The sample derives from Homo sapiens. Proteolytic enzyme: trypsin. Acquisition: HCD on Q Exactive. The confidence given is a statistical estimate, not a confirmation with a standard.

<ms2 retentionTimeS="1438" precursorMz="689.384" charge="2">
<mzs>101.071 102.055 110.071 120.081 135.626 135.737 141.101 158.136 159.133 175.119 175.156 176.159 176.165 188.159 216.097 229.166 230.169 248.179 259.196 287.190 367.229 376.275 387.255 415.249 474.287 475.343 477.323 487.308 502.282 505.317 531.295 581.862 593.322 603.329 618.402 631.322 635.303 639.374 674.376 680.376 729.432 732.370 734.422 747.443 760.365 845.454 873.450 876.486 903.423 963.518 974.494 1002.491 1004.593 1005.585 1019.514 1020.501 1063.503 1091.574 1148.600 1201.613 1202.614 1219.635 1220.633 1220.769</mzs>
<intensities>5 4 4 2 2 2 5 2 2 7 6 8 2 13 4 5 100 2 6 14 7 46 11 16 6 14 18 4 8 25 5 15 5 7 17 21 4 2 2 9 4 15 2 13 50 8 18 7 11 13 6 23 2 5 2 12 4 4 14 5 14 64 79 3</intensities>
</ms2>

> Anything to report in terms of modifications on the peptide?
Yes, a TMT 6/10/11-plex tag on the N-terminus, deamidation on Q7 and a TMT 6/10/11-plex tag on K8.

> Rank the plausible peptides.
{"[TMT6plex]-GQSEEIQ[Deamidated]K[TMT6plex]": 0.99}

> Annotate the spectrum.
101.07 is immonium Q, 102.06 is immonium E, 230.17 is intact tag, 259.20 is a1, 287.19 is b1, 376.28 is y1, 387.26 is a2, 415.25 is b2, 474.29 is a3, 487.31 is y2-H2O, 502.28 is b3, 505.32 is y2, 603.33 is a4, 618.40 is y3, 631.32 is b4, 680.38 is p-H2O++, 729.43 is y4-H2O, 732.37 is a5, 747.44 is y4, 760.37 is b5, 845.45 is a6, 873.45 is b6, 876.49 is y5, 963.52 is y6, 974.49 is a7, 1002.49 is b7, 1091.57 is y7

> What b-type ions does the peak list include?
b1, b2, b3, b4, b5, b6 and b7.

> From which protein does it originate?
Large ribosomal subunit protein eL24 (RPL24, P83731), residues 62 to 69.

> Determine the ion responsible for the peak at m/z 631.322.
Peak at m/z 631.322, assigned b4: the first 4 residues (GQSE), charge 1+.